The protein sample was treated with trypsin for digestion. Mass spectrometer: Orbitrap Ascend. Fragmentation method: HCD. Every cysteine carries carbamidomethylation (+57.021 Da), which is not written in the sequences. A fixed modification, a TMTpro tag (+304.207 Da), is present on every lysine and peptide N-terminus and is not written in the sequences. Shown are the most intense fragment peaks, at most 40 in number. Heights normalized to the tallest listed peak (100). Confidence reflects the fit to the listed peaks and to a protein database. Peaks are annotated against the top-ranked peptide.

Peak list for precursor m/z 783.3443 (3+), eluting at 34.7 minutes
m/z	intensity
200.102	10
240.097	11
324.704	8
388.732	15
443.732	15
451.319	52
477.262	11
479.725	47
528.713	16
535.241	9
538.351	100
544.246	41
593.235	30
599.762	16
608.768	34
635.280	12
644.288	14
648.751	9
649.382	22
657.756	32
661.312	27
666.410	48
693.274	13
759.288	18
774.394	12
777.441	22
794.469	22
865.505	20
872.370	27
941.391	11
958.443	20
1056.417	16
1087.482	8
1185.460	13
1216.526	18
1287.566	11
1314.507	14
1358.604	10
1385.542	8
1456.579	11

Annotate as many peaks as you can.
* 451.319 = y1
* 538.351 = y2
* 666.410 = y3
* 794.469 = y4
* 865.505 = y5
* 477.262 = b2
* 759.288 = b4
* 872.370 = b5
* 649.382 = y3-NH3
* 324.704 = y3-H2O++
* 777.441 = y4-NH3
* 388.732 = y4-H2O++
* 661.312 = b4-H3PO4
* 774.394 = b5-H3PO4
* 941.391 = b6-H3PO4
* 1056.417 = b7-H3PO4
* 1185.460 = b8-H3PO4
* 1314.507 = b9-H3PO4
* 1385.542 = b10-H3PO4
* 1456.579 = b11-H3PO4
* 200.102 = int. AQ

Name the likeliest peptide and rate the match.
- GDS[Phospho]DIS[Phospho]DEEAAQQSK	0.99

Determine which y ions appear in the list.
y1, y2, y3, y4 and y5.

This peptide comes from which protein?
Zinc finger CCCH domain-containing protein 13 (ZC3H13, Q5T200), residues 1012 to 1026.